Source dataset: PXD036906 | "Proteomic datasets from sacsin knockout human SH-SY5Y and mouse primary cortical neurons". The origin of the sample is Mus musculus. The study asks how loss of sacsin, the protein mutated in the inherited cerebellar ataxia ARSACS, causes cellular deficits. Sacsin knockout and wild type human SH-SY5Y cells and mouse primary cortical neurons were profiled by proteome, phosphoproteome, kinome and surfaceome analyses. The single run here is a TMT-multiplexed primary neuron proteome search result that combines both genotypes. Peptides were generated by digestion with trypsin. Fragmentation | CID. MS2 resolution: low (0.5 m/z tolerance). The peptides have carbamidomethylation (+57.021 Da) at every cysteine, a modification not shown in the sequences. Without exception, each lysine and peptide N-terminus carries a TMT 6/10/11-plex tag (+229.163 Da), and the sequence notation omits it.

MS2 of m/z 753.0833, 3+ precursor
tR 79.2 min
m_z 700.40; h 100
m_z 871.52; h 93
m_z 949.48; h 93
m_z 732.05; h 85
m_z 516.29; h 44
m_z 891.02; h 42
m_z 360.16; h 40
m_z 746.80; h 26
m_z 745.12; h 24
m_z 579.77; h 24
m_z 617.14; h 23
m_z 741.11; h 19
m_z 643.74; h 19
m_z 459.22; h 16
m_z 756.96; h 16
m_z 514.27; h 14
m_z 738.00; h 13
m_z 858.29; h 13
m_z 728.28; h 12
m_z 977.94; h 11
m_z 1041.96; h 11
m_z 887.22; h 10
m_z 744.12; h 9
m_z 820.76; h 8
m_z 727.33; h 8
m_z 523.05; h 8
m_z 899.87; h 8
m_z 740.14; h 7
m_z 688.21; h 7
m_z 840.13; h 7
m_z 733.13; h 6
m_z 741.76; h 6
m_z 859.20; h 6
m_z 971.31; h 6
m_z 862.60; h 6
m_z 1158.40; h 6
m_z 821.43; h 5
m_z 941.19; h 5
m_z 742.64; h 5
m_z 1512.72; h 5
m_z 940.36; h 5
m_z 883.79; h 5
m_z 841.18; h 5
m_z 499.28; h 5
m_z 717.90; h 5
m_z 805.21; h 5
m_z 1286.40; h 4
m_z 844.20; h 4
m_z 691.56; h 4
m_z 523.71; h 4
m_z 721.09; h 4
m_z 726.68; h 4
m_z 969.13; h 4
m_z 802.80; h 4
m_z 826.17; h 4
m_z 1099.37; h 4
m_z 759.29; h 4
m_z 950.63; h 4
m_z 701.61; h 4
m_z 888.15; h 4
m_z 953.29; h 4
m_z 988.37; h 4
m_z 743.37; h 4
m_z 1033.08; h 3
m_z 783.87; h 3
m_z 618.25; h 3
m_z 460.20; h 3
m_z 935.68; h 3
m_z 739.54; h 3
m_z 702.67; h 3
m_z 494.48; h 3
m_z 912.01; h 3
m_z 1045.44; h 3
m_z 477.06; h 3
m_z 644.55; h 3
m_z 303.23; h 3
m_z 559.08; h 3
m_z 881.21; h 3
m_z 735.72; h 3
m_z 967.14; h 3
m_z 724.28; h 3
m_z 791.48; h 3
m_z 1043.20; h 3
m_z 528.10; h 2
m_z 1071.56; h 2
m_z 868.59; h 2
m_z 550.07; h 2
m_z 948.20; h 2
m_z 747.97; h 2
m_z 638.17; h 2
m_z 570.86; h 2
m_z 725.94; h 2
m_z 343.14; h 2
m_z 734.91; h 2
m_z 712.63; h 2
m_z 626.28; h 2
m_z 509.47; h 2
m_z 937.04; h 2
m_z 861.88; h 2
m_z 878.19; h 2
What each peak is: y3 at 360.16 | y4 at 459.22 | y5 at 516.29 | y6 at 617.14 | y7 at 745.12 | y8 at 858.29 | y10 at 1099.37 | b3 at 559.08 | b4 at 688.21 | b5 at 759.29 | b6 at 887.22 | b7 at 988.37 | b8 at 1045.44 | b9 at 1158.40 | b9++ at 579.77 | b10 at 1286.40 | b10++ at 643.74 | b11++ at 700.40 | b12 at 1512.72 | b12++ at 756.96 | b14++ at 871.52 | b16++ at 949.48 | b17++ at 977.94 | b18++ at 1041.96 | y7-NH3 at 728.28 | b15-H2O++ at 891.02 | y4 isotope at 460.20 | y6 isotope at 618.25 | y8 isotope at 859.20 | b6 isotope at 888.15
Leading candidate: SELEAQTGLQILQTGVGQR
Probability: 99%
Alternatives: n/a
Chemical formula: C93[13C]4H166N27[15N]O33
Mass error: +0.2 ppm
Bond coverage: 16 of 18
Protein match: Receptor-type tyrosine-protein phosphatase-like N (Ptprn, Q60673)
Residues: 539-557
Order not shown by the fragments: S1-L3